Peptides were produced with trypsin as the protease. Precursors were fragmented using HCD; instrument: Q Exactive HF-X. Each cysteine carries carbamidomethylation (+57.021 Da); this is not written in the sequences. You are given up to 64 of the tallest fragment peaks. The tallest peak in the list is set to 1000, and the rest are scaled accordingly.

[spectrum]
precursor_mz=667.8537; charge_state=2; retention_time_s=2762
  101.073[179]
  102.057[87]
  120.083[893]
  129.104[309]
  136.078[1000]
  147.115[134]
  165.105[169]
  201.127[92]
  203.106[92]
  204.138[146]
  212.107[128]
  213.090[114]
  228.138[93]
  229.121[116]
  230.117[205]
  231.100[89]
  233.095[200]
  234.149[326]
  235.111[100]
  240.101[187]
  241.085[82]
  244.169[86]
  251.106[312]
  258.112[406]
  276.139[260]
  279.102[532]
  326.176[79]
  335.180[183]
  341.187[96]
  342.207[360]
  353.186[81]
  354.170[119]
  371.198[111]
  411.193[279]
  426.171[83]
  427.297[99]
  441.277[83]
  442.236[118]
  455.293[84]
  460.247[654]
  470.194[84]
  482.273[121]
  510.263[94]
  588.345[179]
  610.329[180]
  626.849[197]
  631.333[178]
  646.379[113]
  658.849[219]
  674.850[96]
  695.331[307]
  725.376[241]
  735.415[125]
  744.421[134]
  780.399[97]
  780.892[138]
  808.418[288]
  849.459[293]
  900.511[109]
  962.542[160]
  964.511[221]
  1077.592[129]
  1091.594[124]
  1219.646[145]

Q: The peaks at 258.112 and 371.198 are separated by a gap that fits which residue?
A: gap=113.086; residue=leucine or isoleucine (L/I); residue mass=113.084

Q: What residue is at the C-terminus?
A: Lysine (K)

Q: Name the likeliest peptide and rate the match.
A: QEIGVIGM[Oxidation]GVMGK - 0.95

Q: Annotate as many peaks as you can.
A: 101.07 [a1]; 102.06 [imm(E)]; 129.10 [y1-H2O]; 147.12 [y1]; 204.14 [y2]; 230.12 [a2]; 240.10 [b2-H2O]; 241.09 [b2-NH3]; 258.11 [b2]; 335.18 [y3]; 353.19 [b3-H2O]; 354.17 [b3-NH3]; 371.20 [b3]; 411.19 [b4-NH3]; 510.26 [b5-NH3]; 631.33 [y7-CH4SO]; 658.85 [precursor-H2O++]; 695.33 [y7]; 744.42 [y8-CH4SO]; 808.42 [y8]; 900.51 [y10-CH4SO]; 964.51 [y10]; 1077.59 [y11]
Likely also present: YDFQTEGAEINFKPESK, charge 3, m/z 668.33; its peaks: 234.15 [y2]; 279.10 [b2]; 426.17 [b3]; 460.25 [y4]; 588.35 [y5]; 735.42 [y6]; 849.46 [y7]; 962.54 [y8]; 1091.59 [y9]; 1219.65 [y11]